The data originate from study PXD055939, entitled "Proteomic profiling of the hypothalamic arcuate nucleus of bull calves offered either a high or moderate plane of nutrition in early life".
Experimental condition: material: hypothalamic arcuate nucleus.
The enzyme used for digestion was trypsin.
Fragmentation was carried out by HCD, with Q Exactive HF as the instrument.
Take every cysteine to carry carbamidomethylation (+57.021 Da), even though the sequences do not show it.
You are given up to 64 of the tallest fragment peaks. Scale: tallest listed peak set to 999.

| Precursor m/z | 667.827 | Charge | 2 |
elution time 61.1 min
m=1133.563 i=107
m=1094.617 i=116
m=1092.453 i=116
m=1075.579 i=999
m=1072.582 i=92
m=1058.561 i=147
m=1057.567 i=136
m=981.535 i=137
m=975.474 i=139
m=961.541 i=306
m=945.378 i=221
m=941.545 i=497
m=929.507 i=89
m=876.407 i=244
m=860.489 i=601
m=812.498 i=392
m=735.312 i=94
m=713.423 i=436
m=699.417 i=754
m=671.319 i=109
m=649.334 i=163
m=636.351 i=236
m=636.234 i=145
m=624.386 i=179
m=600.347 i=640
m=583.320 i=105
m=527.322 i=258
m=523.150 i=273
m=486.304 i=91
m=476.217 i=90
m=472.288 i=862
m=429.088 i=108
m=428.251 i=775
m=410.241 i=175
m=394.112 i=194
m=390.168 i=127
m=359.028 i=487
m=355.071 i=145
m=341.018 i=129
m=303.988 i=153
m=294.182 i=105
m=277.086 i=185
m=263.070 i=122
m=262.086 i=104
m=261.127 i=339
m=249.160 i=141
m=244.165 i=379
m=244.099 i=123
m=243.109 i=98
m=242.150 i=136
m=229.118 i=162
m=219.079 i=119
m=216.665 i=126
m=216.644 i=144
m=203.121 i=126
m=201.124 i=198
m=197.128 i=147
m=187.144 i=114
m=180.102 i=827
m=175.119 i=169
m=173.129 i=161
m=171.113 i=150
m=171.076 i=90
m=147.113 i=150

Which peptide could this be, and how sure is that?
DM[Oxidation]MELVQPSIR
Conf.: 98%

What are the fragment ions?
175.12: y1, 263.07: b2, 394.11: b3, 472.29: y4, 523.15: b4, 583.32: y5-17, 600.35: y5, 636.23: b5, 699.42: y6, 735.31: b6, 812.50: y7, 941.55: y8, 1072.58: y9
Looks chimeric with: IM[Oxidation]NTFSVVPSPK [z=2] - 147.11: y1, 244.17: y2, 261.13: b2, 428.25: y4, 476.22: b4, 527.32: y5, 713.42: y7, 860.49: y8, 961.54: y9, 1075.58: y10